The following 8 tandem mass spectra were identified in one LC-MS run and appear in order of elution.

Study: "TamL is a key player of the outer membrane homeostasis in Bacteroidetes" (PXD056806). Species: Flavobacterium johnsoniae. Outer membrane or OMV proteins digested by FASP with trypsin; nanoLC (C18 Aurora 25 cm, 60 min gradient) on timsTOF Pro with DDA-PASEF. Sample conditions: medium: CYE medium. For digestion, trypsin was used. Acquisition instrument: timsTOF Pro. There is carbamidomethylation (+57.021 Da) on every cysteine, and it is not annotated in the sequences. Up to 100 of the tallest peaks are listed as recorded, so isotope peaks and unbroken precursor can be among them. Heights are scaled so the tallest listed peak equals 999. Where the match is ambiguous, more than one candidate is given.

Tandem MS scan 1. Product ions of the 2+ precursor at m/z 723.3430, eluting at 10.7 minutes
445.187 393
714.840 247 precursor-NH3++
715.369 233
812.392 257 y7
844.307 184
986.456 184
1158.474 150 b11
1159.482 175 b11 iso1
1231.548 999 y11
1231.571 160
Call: LTTTGCQHSGDIR
How sure: 90%
Chemical formula: C57H96N20O22S

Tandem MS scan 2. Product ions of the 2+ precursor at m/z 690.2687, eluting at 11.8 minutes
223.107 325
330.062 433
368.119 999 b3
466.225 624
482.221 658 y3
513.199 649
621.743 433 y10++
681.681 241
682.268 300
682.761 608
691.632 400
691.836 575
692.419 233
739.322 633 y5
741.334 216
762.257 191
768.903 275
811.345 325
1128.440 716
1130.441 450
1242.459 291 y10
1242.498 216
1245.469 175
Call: HDDDSAQECFR
How sure: 90%
Chemical formula: C54H78N18O23S

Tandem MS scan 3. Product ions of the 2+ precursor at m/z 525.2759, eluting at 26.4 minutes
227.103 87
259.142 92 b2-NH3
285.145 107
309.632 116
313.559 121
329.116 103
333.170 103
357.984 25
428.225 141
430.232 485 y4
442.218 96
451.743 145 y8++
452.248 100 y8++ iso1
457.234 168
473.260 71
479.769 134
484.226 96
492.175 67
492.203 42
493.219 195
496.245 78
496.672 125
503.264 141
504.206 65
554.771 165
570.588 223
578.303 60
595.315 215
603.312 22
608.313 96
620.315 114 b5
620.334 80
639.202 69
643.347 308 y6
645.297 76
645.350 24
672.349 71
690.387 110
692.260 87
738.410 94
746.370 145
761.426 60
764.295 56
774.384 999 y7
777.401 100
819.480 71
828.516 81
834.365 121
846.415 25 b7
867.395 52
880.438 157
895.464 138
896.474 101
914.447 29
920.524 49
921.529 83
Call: FKMNVPEGK
How sure: 99%
Chemical formula: C47H76N12O13S

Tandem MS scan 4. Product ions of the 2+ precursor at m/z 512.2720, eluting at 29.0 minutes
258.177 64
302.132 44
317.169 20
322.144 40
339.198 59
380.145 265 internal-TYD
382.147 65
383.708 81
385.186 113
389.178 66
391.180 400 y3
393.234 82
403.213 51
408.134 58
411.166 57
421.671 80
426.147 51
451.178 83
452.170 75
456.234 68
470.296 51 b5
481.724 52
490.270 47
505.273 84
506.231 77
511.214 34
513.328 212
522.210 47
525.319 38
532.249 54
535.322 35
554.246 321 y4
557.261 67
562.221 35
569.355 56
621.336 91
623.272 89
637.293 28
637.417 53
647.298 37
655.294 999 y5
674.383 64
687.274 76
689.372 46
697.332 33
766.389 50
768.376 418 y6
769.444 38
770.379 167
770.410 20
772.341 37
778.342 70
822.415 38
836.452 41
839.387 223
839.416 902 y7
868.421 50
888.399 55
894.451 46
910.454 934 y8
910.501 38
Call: IAAITYDEK
How sure: 99%
Chemical formula: C46H74N10O16

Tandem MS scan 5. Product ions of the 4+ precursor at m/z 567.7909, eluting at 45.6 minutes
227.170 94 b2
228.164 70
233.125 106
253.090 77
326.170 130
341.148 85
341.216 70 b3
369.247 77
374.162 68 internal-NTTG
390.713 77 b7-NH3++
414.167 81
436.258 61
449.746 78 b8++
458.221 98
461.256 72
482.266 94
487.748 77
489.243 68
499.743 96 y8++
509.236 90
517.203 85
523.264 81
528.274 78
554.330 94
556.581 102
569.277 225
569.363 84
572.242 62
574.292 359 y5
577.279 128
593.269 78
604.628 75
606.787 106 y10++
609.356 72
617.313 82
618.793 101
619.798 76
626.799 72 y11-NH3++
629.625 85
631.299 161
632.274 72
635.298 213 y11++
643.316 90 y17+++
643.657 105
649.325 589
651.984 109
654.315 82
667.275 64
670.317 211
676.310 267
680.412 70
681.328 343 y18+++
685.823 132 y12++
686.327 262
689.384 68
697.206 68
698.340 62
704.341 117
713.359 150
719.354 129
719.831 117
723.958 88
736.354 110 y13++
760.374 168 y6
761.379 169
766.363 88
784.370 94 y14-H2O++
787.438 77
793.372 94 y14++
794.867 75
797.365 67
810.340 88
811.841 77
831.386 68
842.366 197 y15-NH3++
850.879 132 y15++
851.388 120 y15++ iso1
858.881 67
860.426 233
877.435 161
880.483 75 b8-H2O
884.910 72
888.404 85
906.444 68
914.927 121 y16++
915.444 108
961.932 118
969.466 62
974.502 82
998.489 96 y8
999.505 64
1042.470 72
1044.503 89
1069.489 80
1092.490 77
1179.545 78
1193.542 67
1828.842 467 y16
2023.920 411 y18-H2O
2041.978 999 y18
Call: LLNVKDNTTGVDHTWNGVER
How sure: 99%
Chemical formula: C97H154N30O33

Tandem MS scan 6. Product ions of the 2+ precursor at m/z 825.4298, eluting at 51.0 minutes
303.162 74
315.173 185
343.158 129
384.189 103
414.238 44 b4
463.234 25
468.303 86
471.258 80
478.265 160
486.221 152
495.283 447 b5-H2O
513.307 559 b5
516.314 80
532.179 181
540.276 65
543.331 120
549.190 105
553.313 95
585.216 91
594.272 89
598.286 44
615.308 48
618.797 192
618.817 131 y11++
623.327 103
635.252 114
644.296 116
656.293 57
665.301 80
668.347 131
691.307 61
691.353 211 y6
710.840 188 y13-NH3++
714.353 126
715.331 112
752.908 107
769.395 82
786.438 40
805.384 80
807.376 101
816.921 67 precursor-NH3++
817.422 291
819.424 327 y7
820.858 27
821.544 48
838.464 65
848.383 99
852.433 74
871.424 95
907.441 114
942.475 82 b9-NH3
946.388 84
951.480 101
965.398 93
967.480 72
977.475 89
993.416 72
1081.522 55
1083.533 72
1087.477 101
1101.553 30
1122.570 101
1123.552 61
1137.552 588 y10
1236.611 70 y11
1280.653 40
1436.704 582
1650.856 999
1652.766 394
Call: VLSNVGNFQTDSQLK
How sure: 90%
Chemical formula: C71H116N20O25

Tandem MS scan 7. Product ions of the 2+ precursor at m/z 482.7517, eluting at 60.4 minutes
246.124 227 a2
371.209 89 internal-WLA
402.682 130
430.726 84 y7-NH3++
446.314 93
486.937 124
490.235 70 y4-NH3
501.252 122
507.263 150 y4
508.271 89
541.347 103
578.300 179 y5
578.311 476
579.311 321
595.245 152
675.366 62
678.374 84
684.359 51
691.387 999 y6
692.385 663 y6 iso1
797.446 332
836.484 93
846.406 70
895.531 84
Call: SWLAFNAR
How sure: 90%
Chemical formula: C45H65N13O11

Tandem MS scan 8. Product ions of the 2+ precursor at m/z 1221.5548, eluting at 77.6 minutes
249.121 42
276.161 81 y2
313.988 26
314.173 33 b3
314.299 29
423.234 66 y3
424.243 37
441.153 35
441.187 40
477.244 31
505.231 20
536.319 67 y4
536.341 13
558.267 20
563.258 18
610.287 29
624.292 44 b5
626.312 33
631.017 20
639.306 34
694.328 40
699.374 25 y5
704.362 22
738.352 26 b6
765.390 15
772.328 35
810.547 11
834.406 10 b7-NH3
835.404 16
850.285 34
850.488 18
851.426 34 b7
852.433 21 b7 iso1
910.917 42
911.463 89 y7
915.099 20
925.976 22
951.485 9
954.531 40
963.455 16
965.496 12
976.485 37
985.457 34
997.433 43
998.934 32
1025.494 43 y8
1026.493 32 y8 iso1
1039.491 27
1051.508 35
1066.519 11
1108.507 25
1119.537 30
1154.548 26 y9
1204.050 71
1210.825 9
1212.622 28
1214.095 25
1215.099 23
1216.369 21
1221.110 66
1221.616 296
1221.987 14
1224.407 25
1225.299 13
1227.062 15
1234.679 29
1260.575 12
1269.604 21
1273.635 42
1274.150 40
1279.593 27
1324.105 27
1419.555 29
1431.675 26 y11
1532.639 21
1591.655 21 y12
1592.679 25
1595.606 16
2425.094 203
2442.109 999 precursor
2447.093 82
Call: ALEYFNLCYNENPDYIFTR
How sure: 90%
Chemical formula: C112H156N26O34S